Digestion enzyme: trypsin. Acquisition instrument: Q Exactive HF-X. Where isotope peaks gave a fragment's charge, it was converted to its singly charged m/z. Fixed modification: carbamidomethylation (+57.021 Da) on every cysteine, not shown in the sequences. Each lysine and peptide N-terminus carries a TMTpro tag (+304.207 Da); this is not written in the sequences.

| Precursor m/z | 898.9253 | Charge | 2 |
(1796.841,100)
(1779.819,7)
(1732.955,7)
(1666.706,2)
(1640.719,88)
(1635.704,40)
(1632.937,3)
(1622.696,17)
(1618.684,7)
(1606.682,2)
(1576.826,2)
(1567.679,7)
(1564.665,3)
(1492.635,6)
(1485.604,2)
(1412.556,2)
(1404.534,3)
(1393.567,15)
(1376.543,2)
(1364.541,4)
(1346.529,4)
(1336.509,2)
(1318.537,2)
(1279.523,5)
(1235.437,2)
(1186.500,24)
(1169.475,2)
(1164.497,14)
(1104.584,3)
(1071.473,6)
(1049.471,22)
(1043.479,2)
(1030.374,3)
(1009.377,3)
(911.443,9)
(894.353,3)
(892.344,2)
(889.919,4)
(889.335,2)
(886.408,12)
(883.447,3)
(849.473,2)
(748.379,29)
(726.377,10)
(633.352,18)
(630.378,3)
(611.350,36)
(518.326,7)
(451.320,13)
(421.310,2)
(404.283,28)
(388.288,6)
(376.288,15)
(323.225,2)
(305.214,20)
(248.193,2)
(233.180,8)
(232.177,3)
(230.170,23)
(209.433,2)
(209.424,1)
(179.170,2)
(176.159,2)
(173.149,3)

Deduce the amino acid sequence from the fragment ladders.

The precursor at m/z 898.9253, charge 2+, has a neutral mass of 1795.836 Da.

y ladder, starting at 19.018 for water plus a proton, read from the C-terminus:
y1 451.320: +432.302 = K(+304.21)
y2 611.350: +160.030 = C(+57.02)
y3 726.377: +115.027 = D
y4 886.408: +160.031 = C(+57.02)
y5 1049.471: +163.063 = Y
y6 1164.497: +115.026 = D
y7 1279.523: +115.026 = D
y8 1393.567: +114.044 = N
From the final y ion to the whole peptide (MH+): 403.28 = V with the terminal +304.21

With a proton (1.007) as the starting point, the b ladder from the N-terminus reads:
b1 404.283: +403.276 = V with the terminal +304.21
b2 518.326: +114.043 = N
b3 633.352: +115.026 = D
b4 748.379: +115.027 = D
b5 911.443: +163.064 = Y
b6 1071.473: +160.030 = C(+57.02)
b7 1186.500: +115.027 = D
b8 1346.529: +160.029 = C(+57.02)
From the end of the b ladder to the whole peptide (MH+, less water): 432.30 = K(+304.21)

The peptide that matches is VNDDYCDCK, with a calculated mass of 1795.837 Da.

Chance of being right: 0.99
Peak annotations:
intact tag	305.214
a1	376.288
b1	404.283
y1	451.320
b2	518.326
y2	611.350
b3	633.352
y3	726.377
b4	748.379
a5	883.447
y4	886.408
parent-H2O(2+)	889.919
b5	911.443
a6	1043.479
y5	1049.471
b6	1071.473
y6	1164.497
b7-NH3	1169.475
b7	1186.500
y7	1279.523
a8	1318.537
b8	1346.529
y8-NH3	1376.543
y8	1393.567
parent	1796.841